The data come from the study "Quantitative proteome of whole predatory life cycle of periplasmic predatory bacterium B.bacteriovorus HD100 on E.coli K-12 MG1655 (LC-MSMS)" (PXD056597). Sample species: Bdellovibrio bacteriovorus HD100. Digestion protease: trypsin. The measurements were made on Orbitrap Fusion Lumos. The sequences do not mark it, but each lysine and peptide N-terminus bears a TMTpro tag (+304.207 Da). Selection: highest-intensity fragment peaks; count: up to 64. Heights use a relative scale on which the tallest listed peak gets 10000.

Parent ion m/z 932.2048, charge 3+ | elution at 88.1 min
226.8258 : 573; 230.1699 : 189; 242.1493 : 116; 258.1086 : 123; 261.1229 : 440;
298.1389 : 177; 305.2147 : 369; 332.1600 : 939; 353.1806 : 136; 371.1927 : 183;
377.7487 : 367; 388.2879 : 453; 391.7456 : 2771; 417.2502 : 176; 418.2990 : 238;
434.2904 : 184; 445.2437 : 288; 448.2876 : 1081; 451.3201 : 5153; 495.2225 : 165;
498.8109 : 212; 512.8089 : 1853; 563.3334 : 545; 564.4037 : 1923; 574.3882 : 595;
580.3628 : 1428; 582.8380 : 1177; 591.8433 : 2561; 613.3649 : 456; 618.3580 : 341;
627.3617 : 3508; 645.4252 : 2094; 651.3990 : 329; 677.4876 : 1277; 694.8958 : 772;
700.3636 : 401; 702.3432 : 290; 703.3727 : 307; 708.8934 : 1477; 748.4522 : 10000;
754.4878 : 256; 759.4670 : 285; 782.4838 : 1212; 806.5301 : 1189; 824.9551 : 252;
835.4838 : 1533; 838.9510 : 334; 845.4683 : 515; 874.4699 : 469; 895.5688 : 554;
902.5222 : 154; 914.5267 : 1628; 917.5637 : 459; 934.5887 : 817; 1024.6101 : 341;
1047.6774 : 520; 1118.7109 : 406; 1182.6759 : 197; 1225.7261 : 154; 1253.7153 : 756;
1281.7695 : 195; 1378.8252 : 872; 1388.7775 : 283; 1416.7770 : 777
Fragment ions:
y1+	451.3201
y2+	564.4037
y3+	677.4876
y4+	806.5301
y5+	934.5887
y6+	1047.6774
y7+	1118.7109
y8+	1281.7695
y9+	1378.8252
y12++	835.4838
b1+	418.2990
b3+	574.3882
b4+	645.4252
b5+	782.4838
b5++	391.7456
b6+	895.5688
b6++	448.2876
b7+	1024.6101
b7++	512.8089
b8++	563.3334
b9+	1182.6759
b9++	591.8433
b10+	1253.7153
b10++	627.3617
b11+	1416.7770
b11++	708.8934
b13++	838.9510
b14++	874.4699
y1-NH3+	434.2904
y5-NH3+	917.5637
b9-H2O++	582.8380
b10-H2O++	618.3580
a5+	754.4878
a10+	1225.7261
a11+	1388.7775
int(LQ)	242.1493
int(QE)	258.1086
int(YP)	261.1229
int(AYP)	332.1600
int(LQE-H2O)	353.1806
int(LQE)	371.1927
int(PYAL)	445.2437
int(AYPY)	495.2225
int(PYALQE)	702.3432
whole tag	305.2147
Proposed peptide: LGVAHIETGAYPYALQELLK
Certainty: confident, 99%
Monoisotopic mass: 2793.5926 Da | Intensity explained: 69% | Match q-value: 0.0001 | Taxon: Bdellovibrio bacteriovorus | Residues whose order the peaks leave open: G2-V3